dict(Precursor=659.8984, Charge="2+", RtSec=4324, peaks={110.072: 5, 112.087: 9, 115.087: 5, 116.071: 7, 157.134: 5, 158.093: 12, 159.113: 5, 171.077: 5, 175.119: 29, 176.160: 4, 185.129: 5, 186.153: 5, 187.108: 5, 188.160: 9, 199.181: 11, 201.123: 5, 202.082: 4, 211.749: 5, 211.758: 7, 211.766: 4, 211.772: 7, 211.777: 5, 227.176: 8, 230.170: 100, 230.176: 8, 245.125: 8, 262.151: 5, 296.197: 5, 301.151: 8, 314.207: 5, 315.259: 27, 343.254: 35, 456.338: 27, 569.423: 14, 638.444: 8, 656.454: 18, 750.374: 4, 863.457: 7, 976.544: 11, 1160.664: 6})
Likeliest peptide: [TMT6plex]-IIISVNSTSR
Confidence: confident
Other candidates: -
Molecular formula: C54[13C]4H104N15[15N]O18
Calculated mass: 1317.7819 Da
Bonds covered: 6 of 9
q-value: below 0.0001
Taxon: Drosophila melanogaster
Stretches of unproven order: V5-T8
Ion assignments: 230.170: intact tag, 343.254: b1, 175.119: y1, 315.259: a1, 456.338: b2, 656.454: b4, 569.423: b3, 158.093: y1-NH3, 976.544: y9, 199.181: II-CO internal, 112.087: immonium R-NH3, 638.444: b4-H2O, 245.125: y2-NH3, 227.176: II internal, 301.151: SVN internal, 863.457: y8, 201.123: IS internal, 296.197: IIS-H2O internal, 314.207: IIS internal, 187.108: SV internal, 159.113: SV-CO internal, 262.151: y2, 202.082: NS internal, 750.374: y7

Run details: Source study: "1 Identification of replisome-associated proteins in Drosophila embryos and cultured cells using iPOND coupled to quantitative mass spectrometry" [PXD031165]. Organism of origin: Drosophila melanogaster. Experimental condition: material: whole embryos; time: 3-5 h after egg laying (post-MZT); extract: iPOND streptavidin pull-down of EdU-labelled nascent chromatin; multiplexed conditions: EdU pulse and thymidine chase replicates. Digestion enzyme: trypsin. The technique used to fragment the peptides was HCD.